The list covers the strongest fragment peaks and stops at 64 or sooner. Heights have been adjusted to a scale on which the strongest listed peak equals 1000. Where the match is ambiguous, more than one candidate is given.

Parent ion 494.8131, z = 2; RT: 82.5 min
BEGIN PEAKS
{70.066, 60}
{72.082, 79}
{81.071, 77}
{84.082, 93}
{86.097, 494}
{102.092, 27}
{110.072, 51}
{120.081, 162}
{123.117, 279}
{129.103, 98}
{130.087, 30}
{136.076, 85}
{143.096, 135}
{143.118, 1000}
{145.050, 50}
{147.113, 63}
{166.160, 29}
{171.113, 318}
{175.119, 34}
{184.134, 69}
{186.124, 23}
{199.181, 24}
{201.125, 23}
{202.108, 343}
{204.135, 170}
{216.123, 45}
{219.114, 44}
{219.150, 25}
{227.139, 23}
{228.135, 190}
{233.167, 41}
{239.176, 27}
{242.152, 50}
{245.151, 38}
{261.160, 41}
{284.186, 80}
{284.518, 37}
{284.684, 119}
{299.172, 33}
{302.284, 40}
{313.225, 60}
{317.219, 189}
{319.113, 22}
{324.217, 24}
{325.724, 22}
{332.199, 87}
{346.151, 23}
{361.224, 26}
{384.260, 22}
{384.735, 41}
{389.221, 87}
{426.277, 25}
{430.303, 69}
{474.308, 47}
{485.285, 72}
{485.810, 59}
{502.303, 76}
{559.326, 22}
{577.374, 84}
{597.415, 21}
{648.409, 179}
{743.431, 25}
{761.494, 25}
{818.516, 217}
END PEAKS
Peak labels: 147.113 (y1 +K), 204.135 (y2 +G), 317.219 (y3 +L), 430.303 (y4 +I), 577.374 (y5 +F), 648.409 (y6 +A), 761.494 (y7 +L), 818.516 (y8 +G), 171.113 (b2 +GL), 228.135 (b3 +G), 559.326 (b6 +LAF), 129.103 (y1-H2O), 130.087 (y1-NH3), 186.124 (y2-H2O), 143.118 (a2), 485.810 (p-H2O++), 219.114 (int AF), 233.167 (int FI-CO), 242.152 (int GLA), 261.160 (int FI), 332.199 (int LAF), 389.221 (int GLAF), 84.082 (immonium K-NH3), 86.097 (immonium L/I), 120.081 (immonium F)
Shortlist:
1. GLGLAFILGK	0.99
Modifications: none | Formula: C48H81N11O11 | Mass error: -0.1 ppm | Intensity explained: 62% | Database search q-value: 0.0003 | From protein: Aspartyl protease (ASP, D7FLX5) | Species: Ectocarpus siliculosus | Precursor neutral mass: 987.612 Da | Order taken from the database: G1-L2

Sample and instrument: The sample under study is from Ectocarpus siliculosus. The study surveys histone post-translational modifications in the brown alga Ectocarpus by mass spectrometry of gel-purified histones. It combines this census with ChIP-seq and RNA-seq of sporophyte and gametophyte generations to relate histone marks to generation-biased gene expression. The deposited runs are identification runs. Cleavage enzyme: trypsin. Fragment spectra were generated by HCD and measured on Q Exactive HF-X.